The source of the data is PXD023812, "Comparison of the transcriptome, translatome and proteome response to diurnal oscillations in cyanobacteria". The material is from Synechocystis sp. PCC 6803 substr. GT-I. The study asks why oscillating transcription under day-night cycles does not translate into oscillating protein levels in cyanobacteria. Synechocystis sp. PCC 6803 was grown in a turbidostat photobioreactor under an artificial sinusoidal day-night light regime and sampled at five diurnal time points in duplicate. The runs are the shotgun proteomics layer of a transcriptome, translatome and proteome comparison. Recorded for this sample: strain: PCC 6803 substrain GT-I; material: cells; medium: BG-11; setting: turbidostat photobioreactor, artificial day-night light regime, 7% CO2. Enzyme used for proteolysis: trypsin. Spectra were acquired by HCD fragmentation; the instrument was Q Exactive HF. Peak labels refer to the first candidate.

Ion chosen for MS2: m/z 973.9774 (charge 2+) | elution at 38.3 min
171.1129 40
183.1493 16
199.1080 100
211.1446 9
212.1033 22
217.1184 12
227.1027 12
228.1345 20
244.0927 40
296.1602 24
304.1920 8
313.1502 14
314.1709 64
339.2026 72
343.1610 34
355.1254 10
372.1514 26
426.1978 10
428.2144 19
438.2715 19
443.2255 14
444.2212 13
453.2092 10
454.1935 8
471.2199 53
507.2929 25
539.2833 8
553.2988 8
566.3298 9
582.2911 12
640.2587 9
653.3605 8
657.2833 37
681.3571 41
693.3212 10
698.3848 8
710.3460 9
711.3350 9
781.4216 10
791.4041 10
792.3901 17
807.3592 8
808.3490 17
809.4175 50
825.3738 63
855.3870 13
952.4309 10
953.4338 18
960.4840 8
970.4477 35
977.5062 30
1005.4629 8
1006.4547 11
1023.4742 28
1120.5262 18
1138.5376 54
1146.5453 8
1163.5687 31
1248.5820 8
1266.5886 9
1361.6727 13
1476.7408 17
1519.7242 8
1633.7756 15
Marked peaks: [(183.1493, "int PI-CO"), (199.1080, "y2-H2O"), (211.1446, "int PI"), (212.1033, "int NP"), (217.1184, "y2"), (228.1345, "b2"), (244.0927, "int QD"), (296.1602, "y3-H2O"), (313.1502, "int NPT"), (314.1709, "y3"), (339.2026, "int PIQ"), (343.1610, "b3"), (372.1514, "int QDGA"), (428.2144, "y4"), (443.2255, "a5"), (453.2092, "b5-H2O"), (454.1935, "b5-NH3"), (471.2199, "b5"), (507.2929, "int PIQPA"), (653.3605, "a7"), (681.3571, "b7"), (781.4216, "a8"), (791.4041, "b8-H2O"), (792.3901, "b8-NH3"), (809.4175, "b8"), (855.3870, "y9-H2O"), (952.4309, "y10-H2O"), (960.4840, "b10-NH3"), (970.4477, "y10"), (977.5062, "b10"), (1023.4742, "y11-H2O"), (1120.5262, "y12-H2O"), (1138.5376, "y12"), (1248.5820, "y13-H2O"), (1266.5886, "y13"), (1361.6727, "b14"), (1476.7408, "y15"), (1633.7756, "b17")]
Sequence: VQDGAPIQPAPTEGSANPTP
Confidence: 99%
Modified residues: none; Calculated monoisotopic mass: 1945.9381 Da; Intensity explained: 71%; Bonds covered: 10 of 19; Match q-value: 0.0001; Protein's organism: Synechocystis sp.; Precursor neutral mass: 1945.940 Da; Stretches of unproven order: V1-Q2, G4-A5, P6-I7, P9-A10, P11-G14, S15-A16, T19-P20